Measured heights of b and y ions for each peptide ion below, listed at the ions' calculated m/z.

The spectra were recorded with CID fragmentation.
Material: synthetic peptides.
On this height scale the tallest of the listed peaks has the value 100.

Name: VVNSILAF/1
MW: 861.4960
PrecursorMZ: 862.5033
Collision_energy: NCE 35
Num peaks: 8
313.187 2 b3
350.207 1 y3
400.219 3 b4
513.303 32 b5
550.324 2 y5
626.387 48 b6
664.366 4 y6
697.424 100 b7

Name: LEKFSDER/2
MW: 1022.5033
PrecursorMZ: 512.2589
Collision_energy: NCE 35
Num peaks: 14
175.119 7 y1
243.134 5 b2
304.162 100 y2
371.229 4 b3
391.196 37 y6^2
419.188 2 y3
455.717 4 y7^2
506.221 11 y4
518.297 5 b4
605.329 1 b5
653.289 36 y5
720.356 82 b6
781.384 16 y6
849.399 2 b7

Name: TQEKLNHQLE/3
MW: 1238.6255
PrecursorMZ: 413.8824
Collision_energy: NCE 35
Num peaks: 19
148.060 26 y1
230.114 28 b2
261.145 6 y2
320.656 2 y5^2
357.693 4 b6^2
359.156 11 b3
377.198 11 y6^2
389.203 9 y3
426.222 6 b7^2
441.246 6 y7^2
487.251 5 b4
490.251 52 b8^2
505.767 100 y8^2
526.262 3 y4
546.793 67 b9^2
569.796 16 y9^2
600.335 1 b5
640.305 2 y5
753.389 1 y6

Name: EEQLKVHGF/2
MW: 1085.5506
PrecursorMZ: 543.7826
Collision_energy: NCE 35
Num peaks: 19
166.086 7 y1
223.108 35 y2
259.092 9 b2
294.169 2 y5^2
360.167 60 y3
387.151 19 b3
414.740 48 y7^2
432.732 50 b7^2
459.235 42 y4
461.243 100 b8^2
479.261 36 y8^2
500.235 11 b4
587.330 86 y5
628.330 7 b5
700.414 60 y6
727.398 25 b6
828.473 27 y7
864.457 27 b7
921.479 5 b8

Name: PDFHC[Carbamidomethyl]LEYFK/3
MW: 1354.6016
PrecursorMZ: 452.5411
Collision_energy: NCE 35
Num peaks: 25
147.113 8 y1
213.087 16 b2
229.126 11 y3^2
249.111 25 b4^2
293.647 2 y4^2
294.181 13 y2
329.126 28 b5^2
350.189 5 y5^2
360.155 5 b3
385.668 14 b6^2
430.205 61 y6^2
457.245 9 y3
497.214 32 b4
498.734 20 y7^2
531.721 16 b8^2
572.268 68 y8^2
586.287 45 y4
605.255 6 b9^2
629.782 100 y9^2
657.245 9 b5
699.371 26 y5
770.329 5 b6
859.402 21 y6
899.372 6 b7
1062.435 7 b8

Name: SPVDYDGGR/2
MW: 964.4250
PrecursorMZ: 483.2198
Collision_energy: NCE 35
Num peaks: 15
175.119 5 y1
185.092 17 b2
232.140 1 y2
284.160 20 b3
289.162 27 y3
391.177 17 y7^2
399.187 26 b4
404.189 28 y4
439.704 71 y8^2
562.251 8 b5
567.252 50 y5
677.278 11 b6
682.279 100 y6
781.348 46 y7
791.321 3 b8

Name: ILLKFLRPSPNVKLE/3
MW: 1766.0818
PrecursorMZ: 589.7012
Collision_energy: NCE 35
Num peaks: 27
227.175 13 b2
261.145 13 y2
340.259 4 b3
389.239 6 y3
442.808 18 b7^2
468.354 2 b4
488.308 2 y4
491.334 1 b8^2
520.298 9 y9^2
534.850 79 b9^2
576.840 10 y10^2
602.351 1 y5
615.423 4 b5
640.398 20 b11^2
650.375 46 y11^2
689.932 41 b12^2
699.404 10 y6
714.422 59 y12^2
728.507 4 b6
753.980 79 b13^2
770.964 100 y13^2
810.522 19 b14^2
827.506 11 y14^2
883.488 8 y8
884.608 8 b7
1039.589 8 y9
1152.674 4 y10

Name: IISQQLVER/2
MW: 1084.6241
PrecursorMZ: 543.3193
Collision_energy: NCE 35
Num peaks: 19
175.119 21 y1
227.175 24 b2
304.162 13 y2
314.207 5 b3
322.690 1 y5^2
386.719 2 y6^2
403.230 17 y3
430.235 27 y7^2
442.266 4 b4
486.777 11 y8^2
516.314 14 y4
570.325 5 b5
644.373 13 y5
683.409 8 b6
772.431 6 y6
782.477 7 b7
859.463 100 y7
911.520 5 b8
972.547 2 y8

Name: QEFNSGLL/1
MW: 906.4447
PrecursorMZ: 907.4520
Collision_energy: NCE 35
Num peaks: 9
258.108 2 b2
389.239 6 y4
405.177 9 b3
503.282 13 y5
519.220 22 b4
606.252 13 b5
650.351 37 y6
663.273 15 b6
776.357 100 b7